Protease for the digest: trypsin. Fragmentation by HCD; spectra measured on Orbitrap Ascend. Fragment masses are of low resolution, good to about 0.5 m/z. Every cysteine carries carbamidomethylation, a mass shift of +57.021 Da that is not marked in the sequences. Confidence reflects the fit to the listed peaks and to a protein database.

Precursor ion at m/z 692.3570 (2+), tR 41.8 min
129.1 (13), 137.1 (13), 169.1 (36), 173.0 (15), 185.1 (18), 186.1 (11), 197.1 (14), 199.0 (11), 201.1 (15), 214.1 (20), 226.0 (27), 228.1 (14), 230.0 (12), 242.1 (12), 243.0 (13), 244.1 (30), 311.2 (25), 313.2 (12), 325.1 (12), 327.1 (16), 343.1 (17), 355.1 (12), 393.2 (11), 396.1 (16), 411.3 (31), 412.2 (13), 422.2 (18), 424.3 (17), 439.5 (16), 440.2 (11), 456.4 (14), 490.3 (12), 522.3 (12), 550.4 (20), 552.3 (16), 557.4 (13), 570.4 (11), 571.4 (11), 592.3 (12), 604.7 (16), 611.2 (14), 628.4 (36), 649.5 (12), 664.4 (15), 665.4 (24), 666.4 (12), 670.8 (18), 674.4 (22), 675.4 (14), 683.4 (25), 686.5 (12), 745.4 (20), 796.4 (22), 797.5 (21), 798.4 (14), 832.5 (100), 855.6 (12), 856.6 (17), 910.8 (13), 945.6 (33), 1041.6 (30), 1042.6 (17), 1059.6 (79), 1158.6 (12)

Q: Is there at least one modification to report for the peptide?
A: Yes, this peptide carries a heavy SILAC label on R14.

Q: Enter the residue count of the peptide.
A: 14 residues in total.

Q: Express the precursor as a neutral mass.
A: 1382.699 Da; that is (m/z − 1.00728) times 2.

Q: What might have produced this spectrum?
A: {"GAPVNISSSDLTGR[Label:13C(6)15N(4)]": "very strong"}

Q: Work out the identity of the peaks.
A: 832.5 is y8; 1059.6 is y10; 628.4 is y12++; 945.6 is y9; 411.3 is a5; 1041.6 is b11; 683.4 is p-H2O++; 796.4 is b9-NH3; 745.4 is y7; 185.1 is y1; 422.2 is b5-NH3; 343.1 is y3; 552.3 is b6; 456.4 is y4; 129.1 is b2; 1158.6 is y11; 242.1 is y2

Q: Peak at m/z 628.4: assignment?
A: Ion: y12++. m/z: 628.4. Corresponds to the last 12 residues (PVNISSSDLTGR), charge 2+.

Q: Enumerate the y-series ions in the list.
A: y1, y2, y3, y4, y7, y8, y9, y10, y11 and y12.

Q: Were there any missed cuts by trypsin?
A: None present.